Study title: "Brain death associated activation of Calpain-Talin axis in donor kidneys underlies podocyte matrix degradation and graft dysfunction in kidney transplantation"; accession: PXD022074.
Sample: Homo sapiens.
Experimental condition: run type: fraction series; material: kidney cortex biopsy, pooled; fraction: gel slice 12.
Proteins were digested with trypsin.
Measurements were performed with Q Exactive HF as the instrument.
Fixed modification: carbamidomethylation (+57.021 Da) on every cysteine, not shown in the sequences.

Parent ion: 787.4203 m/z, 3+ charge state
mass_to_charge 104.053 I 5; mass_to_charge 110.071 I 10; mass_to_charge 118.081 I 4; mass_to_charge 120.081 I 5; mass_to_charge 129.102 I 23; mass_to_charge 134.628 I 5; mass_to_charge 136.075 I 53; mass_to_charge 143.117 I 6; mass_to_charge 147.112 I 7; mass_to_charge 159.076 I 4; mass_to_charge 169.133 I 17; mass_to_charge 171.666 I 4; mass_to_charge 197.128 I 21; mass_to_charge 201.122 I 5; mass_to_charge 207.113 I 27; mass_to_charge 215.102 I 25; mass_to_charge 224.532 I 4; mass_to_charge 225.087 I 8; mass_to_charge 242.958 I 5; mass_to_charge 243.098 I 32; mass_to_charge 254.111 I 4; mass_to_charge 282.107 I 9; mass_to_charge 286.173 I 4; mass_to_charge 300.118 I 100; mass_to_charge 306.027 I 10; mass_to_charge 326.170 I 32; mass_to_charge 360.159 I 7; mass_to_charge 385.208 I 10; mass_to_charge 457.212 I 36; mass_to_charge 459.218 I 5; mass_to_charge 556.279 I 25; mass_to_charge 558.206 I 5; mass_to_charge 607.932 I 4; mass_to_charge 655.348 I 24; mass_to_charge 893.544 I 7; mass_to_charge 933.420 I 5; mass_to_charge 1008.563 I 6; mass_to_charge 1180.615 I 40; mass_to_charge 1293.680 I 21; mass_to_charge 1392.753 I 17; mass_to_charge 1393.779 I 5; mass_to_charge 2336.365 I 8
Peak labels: 147.11 y1 +K | 893.54 y8 | 1008.56 y9 +D | 1293.68 y12 +IGD | 1392.75 y13 +V | 243.10 b2 +[+42.0106]-AE | 300.12 b3 +G | 1180.62 b11 | 129.10 y1-H2O | 225.09 b2-H2O | 282.11 b3-H2O | 215.10 a2 | 159.08 internal SA | 169.13 internal PV-CO | 197.13 internal PV | 201.12 internal TV | 326.17 internal PVE | 360.16 internal VEM | 385.21 internal VIGD | 457.21 internal PVEM | 556.28 internal PVEMV | 655.35 internal PVEMVV | 104.05 M immonium | 120.08 F immonium
Rank 1: [+42.0106]-AEGIPVEMVVIGDDSAFTVLKK
Confidence: unlikely